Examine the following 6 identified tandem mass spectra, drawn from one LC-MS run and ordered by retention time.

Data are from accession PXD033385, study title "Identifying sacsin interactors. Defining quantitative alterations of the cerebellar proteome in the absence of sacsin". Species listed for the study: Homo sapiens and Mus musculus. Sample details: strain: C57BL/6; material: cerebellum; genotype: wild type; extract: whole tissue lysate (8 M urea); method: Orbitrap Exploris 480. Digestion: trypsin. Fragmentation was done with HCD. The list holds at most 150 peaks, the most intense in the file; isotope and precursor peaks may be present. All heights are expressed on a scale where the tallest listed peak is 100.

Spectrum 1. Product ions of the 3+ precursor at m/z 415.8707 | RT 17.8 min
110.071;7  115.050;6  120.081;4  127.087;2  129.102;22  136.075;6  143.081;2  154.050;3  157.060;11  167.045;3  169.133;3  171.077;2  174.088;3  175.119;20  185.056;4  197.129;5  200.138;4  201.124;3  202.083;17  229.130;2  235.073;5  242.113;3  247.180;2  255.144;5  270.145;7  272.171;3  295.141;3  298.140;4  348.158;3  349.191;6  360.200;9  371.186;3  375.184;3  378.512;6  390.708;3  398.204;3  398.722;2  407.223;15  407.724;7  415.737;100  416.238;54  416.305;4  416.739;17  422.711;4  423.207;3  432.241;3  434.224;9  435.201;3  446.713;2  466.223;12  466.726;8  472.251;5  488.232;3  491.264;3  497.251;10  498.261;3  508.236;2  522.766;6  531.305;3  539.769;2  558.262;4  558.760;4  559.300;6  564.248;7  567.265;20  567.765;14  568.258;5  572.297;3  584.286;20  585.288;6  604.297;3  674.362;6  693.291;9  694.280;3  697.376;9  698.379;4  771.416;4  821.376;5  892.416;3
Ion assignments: 175.12 -> y(1); 360.20 -> y(3); 497.25 -> y(4); 584.29 -> y(5); 697.38 -> y(6); 349.19 -> y(6)^2; 422.71 -> y(7)^2; 466.22 -> y(8)^2; 522.77 -> y(9)^2; 202.08 -> b(2); 567.27 -> y(5)-17; 390.71 -> y(7)-64^2; 434.22 -> y(8)-64^2; 185.06 -> b(2)-17; 298.14 -> b(3)-17; 435.20 -> b(8)-17^2; 174.09 -> a(2); 348.16 -> int LSM[+15.9949]; 110.07 -> immonium H; 466.73 -> y(8)^2 M+1; 585.29 -> y(5) M+1; 698.38 -> y(6) M+1
Peptide call: SNLSM[+15.9949]ISHGQR [very strong]
Modified residues: oxidation on M5; Elemental formula: C49H84N18O18S; Error: -2.3 ppm; Matched intensity: 31%; Order not shown by the fragments: S1-N2, G9-Q10

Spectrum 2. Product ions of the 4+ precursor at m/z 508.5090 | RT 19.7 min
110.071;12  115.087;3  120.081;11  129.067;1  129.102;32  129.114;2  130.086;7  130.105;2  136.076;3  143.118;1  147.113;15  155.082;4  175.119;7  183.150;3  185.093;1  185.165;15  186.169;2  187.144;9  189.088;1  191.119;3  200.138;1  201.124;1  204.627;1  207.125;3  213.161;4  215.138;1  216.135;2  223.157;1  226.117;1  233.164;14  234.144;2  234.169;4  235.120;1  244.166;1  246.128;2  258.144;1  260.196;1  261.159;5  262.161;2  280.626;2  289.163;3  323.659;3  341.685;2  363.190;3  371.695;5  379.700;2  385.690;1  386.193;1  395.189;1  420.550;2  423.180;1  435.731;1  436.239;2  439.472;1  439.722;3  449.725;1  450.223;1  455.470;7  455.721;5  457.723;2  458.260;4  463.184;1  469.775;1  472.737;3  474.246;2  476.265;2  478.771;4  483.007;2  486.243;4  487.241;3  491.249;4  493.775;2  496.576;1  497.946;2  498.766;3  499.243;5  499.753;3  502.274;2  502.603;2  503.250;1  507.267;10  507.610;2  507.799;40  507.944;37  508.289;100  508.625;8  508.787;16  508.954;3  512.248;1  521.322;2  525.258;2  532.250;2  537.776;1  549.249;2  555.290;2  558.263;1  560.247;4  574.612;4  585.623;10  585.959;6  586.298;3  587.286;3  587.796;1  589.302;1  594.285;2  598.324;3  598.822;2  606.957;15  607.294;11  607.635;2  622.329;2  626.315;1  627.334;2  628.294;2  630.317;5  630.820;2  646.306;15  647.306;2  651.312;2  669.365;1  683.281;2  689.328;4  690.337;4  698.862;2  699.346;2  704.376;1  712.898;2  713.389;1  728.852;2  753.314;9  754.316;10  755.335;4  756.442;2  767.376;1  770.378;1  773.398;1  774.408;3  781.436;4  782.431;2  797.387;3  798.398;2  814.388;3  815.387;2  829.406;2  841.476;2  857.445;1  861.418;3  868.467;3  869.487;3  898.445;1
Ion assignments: 147.11 -> y(1); 363.19 -> y(3); 549.25 -> y(5); 646.31 -> y(6); 323.66 -> y(6)^2; 774.41 -> y(7); 525.26 -> y(9)^2; 630.32 -> y(11)^2; 420.55 -> y(11)^3; 698.86 -> y(12)^2; 767.38 -> y(13)^2; 861.42 -> y(15)^2; 574.61 -> y(15)^3; 606.96 -> y(16)^3; 455.47 -> y(16)^4; 213.16 -> b(2); 129.10 -> y(1)-18; 130.09 -> y(1)-17; 258.14 -> y(2)-18; 628.29 -> y(6)-18; 857.45 -> y(8)-64; 598.32 -> y(11)-64^2; 690.34 -> y(12)-17^2; 185.17 -> a(2); 423.18 -> int PGMH; 476.27 -> int HPIQ; 486.24 -> int PIQM[+15.9949]; 560.25 -> int PGMHH; 110.07 -> immonium H; 130.11 -> y(1)-18 M+1; 186.17 -> a(2) M+1; 455.72 -> y(16)^4 M+1; 598.82 -> y(11)-64^2 M+1; 607.29 -> y(16)^3 M+1; 630.82 -> y(11)^2 M+1; 647.31 -> y(6) M+1
Peptide call: VLPGMHHPIQM[+15.9949]KPADSEK [strong]; alternatively VLPGM[+15.9949]HHPIQMKPADSEK [very weak]
These differ only in where the modification sits.
Modified residues: oxidation on M11; Elemental formula: C88H143N25O26S2; Error: -0.4 ppm; Matched intensity: 29%; Order not shown by the fragments: V1-L2, G4-M5, P8-I9, Q10-M11, A14-D15, S16-E17

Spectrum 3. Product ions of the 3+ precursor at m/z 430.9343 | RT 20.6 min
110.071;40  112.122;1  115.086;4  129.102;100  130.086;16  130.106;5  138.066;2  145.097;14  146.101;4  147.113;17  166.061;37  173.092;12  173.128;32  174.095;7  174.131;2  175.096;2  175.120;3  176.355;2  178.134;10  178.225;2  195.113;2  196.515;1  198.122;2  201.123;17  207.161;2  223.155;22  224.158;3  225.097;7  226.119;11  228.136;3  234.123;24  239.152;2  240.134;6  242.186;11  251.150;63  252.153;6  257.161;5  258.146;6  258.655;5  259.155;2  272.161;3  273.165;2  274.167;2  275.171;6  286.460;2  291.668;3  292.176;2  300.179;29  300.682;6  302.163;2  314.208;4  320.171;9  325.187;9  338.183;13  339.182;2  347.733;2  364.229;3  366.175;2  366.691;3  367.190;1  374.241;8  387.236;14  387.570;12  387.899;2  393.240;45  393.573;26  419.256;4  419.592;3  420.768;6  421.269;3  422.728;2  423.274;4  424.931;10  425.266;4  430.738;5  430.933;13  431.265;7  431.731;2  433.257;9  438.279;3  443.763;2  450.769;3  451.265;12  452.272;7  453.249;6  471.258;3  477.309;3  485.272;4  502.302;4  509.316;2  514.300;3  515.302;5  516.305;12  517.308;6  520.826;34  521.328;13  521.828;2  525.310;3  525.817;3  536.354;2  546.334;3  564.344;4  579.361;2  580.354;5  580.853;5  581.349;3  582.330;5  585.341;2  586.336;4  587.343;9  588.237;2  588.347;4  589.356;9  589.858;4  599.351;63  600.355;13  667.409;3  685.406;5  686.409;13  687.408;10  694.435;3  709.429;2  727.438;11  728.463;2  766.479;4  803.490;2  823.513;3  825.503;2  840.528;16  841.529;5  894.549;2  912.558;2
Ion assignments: 147.11 -> y(1); 275.17 -> y(2); 374.24 -> y(3); 502.30 -> y(4); 599.35 -> y(5); 300.18 -> y(5)^2; 727.44 -> y(6); 364.23 -> y(6)^2; 840.53 -> y(7); 420.77 -> y(7)^2; 477.31 -> y(8)^2; 520.83 -> y(9)^2; 589.36 -> y(10)^2; 393.24 -> y(10)^3; 251.15 -> b(2); 338.18 -> b(3); 451.27 -> b(4); 564.34 -> b(5); 129.10 -> y(1)-18; 130.09 -> y(1)-17; 257.16 -> y(2)-18; 258.15 -> y(2)-17; 485.27 -> y(4)-17; 582.33 -> y(5)-17; 291.67 -> y(5)-17^2; 823.51 -> y(7)-17; 580.35 -> y(10)-18^2; 320.17 -> b(3)-18; 433.26 -> b(4)-18; 546.33 -> b(5)-18; 450.77 -> b(8)-17^2; 223.16 -> a(2); 423.27 -> a(4); 536.35 -> a(5); 424.93 -> precursor-18^3; 430.93 -> precursor^3; 173.13 -> int SI-28; 198.12 -> int PQ-28; 201.12 -> int SI; 225.10 -> int HS; 226.12 -> int PQ; 228.14 -> int QV; 242.19 -> int LK; 314.21 -> int SIL; 325.19 -> int PQV; 110.07 -> immonium H; 130.11 -> y(1)-18 M+1; 174.13 -> int SI-28 M+1; 224.16 -> a(2) M+1; 252.15 -> b(2) M+1; 300.68 -> y(5)^2 M+1; 393.57 -> y(10)^3 M+1; 421.27 -> y(7)^2 M+1; 425.27 -> precursor-18^3 M+1; 431.27 -> precursor^3 M+1; 452.27 -> b(4) M+1; 521.33 -> y(9)^2 M+1; 521.83 -> y(9)^2 M+2; 580.85 -> y(10)-18^2 M+1; 589.86 -> y(10)^2 M+1; 600.36 -> y(5) M+1; 841.53 -> y(7) M+1
Peptide call: LHSILKPQVQK [very strong]
Modified residues: none; Elemental formula: C59H103N17O15; Error: -0.7 ppm; Matched intensity: 71%; Order not shown by the fragments: none

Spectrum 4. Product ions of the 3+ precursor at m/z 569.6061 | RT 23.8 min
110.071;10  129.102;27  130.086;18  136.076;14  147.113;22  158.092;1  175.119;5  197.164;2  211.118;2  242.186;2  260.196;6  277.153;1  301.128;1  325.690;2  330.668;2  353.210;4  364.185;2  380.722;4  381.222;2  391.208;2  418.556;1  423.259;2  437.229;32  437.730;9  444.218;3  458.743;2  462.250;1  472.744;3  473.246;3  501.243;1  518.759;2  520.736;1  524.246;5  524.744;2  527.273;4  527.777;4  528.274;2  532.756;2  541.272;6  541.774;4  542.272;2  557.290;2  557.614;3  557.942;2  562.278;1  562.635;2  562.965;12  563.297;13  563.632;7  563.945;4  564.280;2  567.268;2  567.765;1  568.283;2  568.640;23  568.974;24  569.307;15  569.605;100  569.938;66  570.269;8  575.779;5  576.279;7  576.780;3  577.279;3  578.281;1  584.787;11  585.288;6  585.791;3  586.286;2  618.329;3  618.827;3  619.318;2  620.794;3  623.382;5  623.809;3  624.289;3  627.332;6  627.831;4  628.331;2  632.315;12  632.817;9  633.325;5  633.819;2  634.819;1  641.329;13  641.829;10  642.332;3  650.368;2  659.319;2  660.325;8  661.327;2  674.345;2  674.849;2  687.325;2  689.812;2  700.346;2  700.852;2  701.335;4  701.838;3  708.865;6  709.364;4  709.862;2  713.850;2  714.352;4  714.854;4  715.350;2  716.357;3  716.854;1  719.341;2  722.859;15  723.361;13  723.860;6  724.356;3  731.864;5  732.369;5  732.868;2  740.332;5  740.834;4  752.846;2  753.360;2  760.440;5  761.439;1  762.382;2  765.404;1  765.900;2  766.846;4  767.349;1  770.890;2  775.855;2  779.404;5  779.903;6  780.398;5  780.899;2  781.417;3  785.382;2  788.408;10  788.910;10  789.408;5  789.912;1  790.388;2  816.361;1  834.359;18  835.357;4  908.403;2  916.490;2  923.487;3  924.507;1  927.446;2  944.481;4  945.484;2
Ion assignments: 175.12 -> y(1); 660.33 -> y(5); 330.67 -> y(5)^2; 437.23 -> y(7)^2; 689.81 -> y(12)^2; 740.33 -> y(13)^2; 444.22 -> b(4); 719.34 -> b(7); 834.36 -> b(8); 524.25 -> b(10)^2; 701.34 -> b(13)^2; 766.85 -> b(14)^2; 158.09 -> y(1)-17; 211.12 -> b(2)-17; 816.36 -> b(8)-18; 569.61 -> precursor^3; 437.73 -> y(7)^2 M+1; 524.74 -> b(10)^2 M+1; 569.94 -> precursor^3 M+1; 570.27 -> precursor^3 M+2; 661.33 -> y(5) M+1; 701.84 -> b(13)^2 M+1; 740.83 -> y(13)^2 M+1; 767.35 -> b(14)^2 M+1; 835.36 -> b(8) M+1
Peptide call: ARTDSTSDGRPAWMR [very strong]
Modified residues: none; Elemental formula: C69H111N25O24S; Error: +0.6 ppm; Matched intensity: 34%; Order not shown by the fragments: A1-R2, S5-S7, G9-R10, P11-W13

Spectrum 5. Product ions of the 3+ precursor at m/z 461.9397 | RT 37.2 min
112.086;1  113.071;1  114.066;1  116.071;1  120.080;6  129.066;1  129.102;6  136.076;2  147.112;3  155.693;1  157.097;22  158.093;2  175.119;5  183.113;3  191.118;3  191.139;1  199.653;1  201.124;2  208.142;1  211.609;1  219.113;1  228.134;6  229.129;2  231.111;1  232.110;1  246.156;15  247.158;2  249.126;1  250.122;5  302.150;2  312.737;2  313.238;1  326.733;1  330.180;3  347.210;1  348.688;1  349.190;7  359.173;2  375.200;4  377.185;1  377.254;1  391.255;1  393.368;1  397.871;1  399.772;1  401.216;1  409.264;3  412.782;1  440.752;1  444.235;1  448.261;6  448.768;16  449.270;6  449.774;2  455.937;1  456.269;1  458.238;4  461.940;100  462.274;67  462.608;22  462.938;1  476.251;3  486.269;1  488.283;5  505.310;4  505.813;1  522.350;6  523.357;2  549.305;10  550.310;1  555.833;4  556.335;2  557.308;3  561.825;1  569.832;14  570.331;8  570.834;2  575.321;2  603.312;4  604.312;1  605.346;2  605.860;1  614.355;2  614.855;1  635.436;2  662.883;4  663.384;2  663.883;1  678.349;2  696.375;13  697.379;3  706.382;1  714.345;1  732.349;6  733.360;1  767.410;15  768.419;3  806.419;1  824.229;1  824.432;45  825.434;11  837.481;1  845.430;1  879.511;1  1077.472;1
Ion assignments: 175.12 -> y(1); 246.16 -> y(2); 375.20 -> y(3); 488.28 -> y(4); 603.31 -> y(5); 732.35 -> y(6); 845.43 -> y(7); 614.36 -> y(10)^2; 326.73 -> b(5)^2; 391.26 -> b(6)^2; 448.77 -> b(7)^2; 505.31 -> b(8)^2; 569.83 -> b(9)^2; 605.35 -> b(10)^2; 158.09 -> y(1)-17; 229.13 -> y(2)-17; 714.35 -> y(6)-18; 409.26 -> b(3)-17; 522.35 -> b(4)-17; 635.44 -> b(5)-17; 879.51 -> b(7)-17; 455.94 -> precursor-18^3; 456.27 -> precursor-17^3; 461.94 -> precursor^3; 112.09 -> immonium R-17; 247.16 -> y(2) M+1; 449.27 -> b(7)^2 M+1; 449.77 -> b(7)^2 M+2; 462.27 -> precursor^3 M+1; 462.61 -> precursor^3 M+2; 462.94 -> precursor^3 M+3; 505.81 -> b(8)^2 M+1; 523.36 -> b(4)-17 M+1; 570.33 -> b(9)^2 M+1; 570.83 -> b(9)^2 M+2; 604.31 -> y(5) M+1; 614.86 -> y(10)^2 M+1
Peptide call: RRLLIEDLEAR [very strong]
Modified residues: none; Elemental formula: C59H106N20O18; Error: -1.5 ppm; Matched intensity: 57%; Order not shown by the fragments: R2-L4

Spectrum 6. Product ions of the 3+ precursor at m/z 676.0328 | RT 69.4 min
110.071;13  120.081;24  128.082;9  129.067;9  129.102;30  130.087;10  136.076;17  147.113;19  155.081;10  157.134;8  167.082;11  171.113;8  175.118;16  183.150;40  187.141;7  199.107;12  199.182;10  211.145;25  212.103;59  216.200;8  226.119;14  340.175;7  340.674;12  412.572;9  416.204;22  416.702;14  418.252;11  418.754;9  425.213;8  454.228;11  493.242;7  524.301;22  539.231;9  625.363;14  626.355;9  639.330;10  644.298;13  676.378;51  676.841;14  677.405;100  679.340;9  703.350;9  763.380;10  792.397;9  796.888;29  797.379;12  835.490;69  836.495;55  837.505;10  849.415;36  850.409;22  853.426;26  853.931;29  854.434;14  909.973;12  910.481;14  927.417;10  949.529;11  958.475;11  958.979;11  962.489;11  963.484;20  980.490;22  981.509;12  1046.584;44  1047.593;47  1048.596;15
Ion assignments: 147.11 -> y(1); 524.30 -> y(4); 625.36 -> y(5); 835.49 -> y(7); 418.25 -> y(7)^2; 949.53 -> y(8); 1046.58 -> y(9); 199.11 -> b(2); 454.23 -> b(5); 679.34 -> b(7); 980.49 -> b(10); 129.10 -> y(1)-18; 130.09 -> y(1)-17; 849.42 -> b(9)-18; 962.49 -> b(10)-18; 963.48 -> b(10)-17; 171.11 -> a(2); 136.08 -> immonium Y; 418.75 -> y(7)^2 M+1; 836.50 -> y(7) M+1; 837.51 -> y(7) M+2; 1047.59 -> y(9) M+1; 1048.60 -> y(9) M+2
Peptide call: TPAPSPQTSLPNPITYLTK [very strong]
Modified residues: none; Elemental formula: C92H148N22O29; Error: -0.8 ppm; Matched intensity: 40%; Order not shown by the fragments: T1-P2, A3-S5, P6-Q7, T8-L10, P13-I14, Y16-T18